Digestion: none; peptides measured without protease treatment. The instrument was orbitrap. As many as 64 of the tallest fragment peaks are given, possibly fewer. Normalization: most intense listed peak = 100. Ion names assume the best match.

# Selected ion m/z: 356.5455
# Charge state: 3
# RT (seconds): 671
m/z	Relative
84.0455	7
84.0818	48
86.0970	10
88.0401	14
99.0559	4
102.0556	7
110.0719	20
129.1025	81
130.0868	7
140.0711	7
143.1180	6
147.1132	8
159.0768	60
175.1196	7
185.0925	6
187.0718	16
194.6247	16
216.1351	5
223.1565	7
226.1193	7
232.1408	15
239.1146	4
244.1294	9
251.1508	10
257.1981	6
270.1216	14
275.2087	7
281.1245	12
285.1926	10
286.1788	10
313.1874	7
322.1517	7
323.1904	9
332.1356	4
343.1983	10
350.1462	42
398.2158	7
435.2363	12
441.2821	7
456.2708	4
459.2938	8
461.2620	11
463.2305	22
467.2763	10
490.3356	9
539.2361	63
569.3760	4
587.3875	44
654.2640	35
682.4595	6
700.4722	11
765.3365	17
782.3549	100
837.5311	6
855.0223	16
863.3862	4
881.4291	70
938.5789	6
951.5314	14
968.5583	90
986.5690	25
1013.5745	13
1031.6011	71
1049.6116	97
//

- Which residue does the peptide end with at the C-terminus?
  Residue: lysine (K).

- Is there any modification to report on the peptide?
  No, there is none to report.

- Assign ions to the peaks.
  Imm-E-H2O at 84.0455; Imm-K-NH3 at 84.0818; Imm-L/I at 86.0970; a1 at 102.0556; Imm-H at 110.0719; y1-H2O at 129.1025; y1-NH3 at 130.0868; y1 at 147.1132; y2-H2O at 257.1981; y2 at 275.2087; y5-H2O^2 at 285.1926; b3-H2O at 350.1462; b8^2 at 461.2620; b4-H2O at 463.2305; y4 at 490.3356; y5-H2O at 569.3760; y5 at 587.3875; y6-H2O at 682.4595; y6 at 700.4722; y7 at 837.5311; y8 at 938.5789

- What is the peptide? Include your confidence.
  ETHLPSKKK [confident, 99%]

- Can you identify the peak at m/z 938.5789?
  The peak at m/z 938.5789 comes from y8, that is, the last 8 residues (THLPSKKK), charge 1+.

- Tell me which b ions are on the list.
  b8.